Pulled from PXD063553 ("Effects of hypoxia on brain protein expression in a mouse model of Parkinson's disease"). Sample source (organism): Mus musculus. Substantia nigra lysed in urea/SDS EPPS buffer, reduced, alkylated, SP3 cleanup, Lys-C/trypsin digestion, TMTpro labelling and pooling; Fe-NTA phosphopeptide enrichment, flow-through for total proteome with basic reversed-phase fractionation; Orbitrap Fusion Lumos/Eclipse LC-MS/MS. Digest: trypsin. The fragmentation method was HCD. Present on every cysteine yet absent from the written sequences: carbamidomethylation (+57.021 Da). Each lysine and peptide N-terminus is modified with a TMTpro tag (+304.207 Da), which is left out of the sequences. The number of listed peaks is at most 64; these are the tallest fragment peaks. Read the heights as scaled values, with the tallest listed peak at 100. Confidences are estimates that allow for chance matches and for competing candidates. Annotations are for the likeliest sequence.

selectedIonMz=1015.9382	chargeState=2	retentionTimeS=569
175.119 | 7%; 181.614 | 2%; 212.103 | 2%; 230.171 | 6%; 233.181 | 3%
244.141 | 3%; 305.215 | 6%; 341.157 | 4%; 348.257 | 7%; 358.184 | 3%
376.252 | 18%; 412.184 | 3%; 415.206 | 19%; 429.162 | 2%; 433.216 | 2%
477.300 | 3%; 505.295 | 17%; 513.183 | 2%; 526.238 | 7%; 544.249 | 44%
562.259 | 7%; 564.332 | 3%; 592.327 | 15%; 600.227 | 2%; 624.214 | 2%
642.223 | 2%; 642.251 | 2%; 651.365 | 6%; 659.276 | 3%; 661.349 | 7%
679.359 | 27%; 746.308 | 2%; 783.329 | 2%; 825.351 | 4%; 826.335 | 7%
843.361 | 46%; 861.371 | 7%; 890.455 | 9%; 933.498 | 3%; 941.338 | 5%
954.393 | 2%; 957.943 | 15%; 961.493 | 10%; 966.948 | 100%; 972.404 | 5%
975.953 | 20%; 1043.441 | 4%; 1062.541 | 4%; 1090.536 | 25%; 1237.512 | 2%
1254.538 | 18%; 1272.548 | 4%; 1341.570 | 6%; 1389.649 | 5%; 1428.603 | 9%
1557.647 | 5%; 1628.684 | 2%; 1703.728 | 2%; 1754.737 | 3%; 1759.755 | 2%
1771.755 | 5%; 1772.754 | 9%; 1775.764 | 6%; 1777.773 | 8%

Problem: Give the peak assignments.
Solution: 175.119 = y1 +R; 513.183 = y4 +GNS[Phospho]; 642.223 = y5 +E; 941.338 = y8 +PSD; 376.252 = b1 +A; 505.295 = b2 +E; 592.327 = b3 +S; 679.359 = b4 +S; 890.455 = b6 +PN; 961.493 = b7 +A; 1090.536 = b8 +E; 1389.649 = b11 +PSD; 244.141 = y2-H3PO4; 358.184 = y3-H3PO4; 415.206 = y4-H3PO4; 544.249 = y5-H3PO4; 624.214 = y5-H2O; 659.276 = y6-H3PO4; 746.308 = y7-H3PO4; 843.361 = y8-H3PO4; 972.404 = y9-H3PO4; 1043.441 = y10-H3PO4; 1254.538 = y12-H3PO4; 1341.570 = y13-H3PO4; 1428.603 = y14-H3PO4; 1557.647 = y15-H3PO4; 661.349 = b4-H2O; 348.257 = a1; 477.300 = a2; 564.332 = a3; 651.365 = a4; 933.498 = a7; 1062.541 = a8; 966.948 = prec-H3PO4(2+); 212.103 = internal-PN; 412.184 = internal-PNAE; 429.162 = internal-EPSD; 600.227 = internal-PSDEGN; 305.215 = cleaved tag

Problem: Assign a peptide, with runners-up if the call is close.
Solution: AESSPNAEPSDEGNS[Phospho]R (0.99)

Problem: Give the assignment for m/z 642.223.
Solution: For m/z 642.223, the assignment is y5: the last 5 residues (EGNSR), charge 1+.

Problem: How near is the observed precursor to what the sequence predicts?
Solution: By calculation the m/z is 1015.9348, which means an error of +3.3 ppm.